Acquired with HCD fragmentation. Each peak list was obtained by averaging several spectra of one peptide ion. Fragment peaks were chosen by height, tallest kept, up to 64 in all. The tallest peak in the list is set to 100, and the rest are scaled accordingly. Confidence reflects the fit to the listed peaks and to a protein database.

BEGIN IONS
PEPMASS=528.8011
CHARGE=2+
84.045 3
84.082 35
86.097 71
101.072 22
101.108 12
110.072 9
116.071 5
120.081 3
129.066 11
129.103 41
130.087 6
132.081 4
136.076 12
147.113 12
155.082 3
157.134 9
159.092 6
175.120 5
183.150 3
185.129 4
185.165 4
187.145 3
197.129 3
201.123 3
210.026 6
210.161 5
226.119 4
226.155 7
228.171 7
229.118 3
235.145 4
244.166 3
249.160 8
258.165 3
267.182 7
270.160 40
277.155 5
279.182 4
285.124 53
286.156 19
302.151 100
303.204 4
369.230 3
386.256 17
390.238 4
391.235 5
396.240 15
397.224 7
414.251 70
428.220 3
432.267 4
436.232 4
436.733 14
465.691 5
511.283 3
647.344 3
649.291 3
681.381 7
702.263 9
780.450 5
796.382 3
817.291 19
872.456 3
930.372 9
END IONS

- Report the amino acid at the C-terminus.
  Residue: arginine (R).

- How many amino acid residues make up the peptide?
  The peptide has 9 residues.

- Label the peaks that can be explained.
  y1 +R 175.120
y6 681.381
y7 +V 780.450
b2 +LY 277.155
b7-H2O²⁺ 397.224
a2 249.160
imm. Q-NH3 84.045
imm. L/I 86.097
imm. Q 101.072
imm. H 110.072
imm. Y 136.076

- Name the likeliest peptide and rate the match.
  LYVGLQHAR, 99%

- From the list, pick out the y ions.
  y1, y6 and y7.

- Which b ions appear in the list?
  b2.

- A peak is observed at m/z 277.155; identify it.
  The peak at m/z 277.155 comes from b2, that is, the first 2 residues (LY), charge 1+.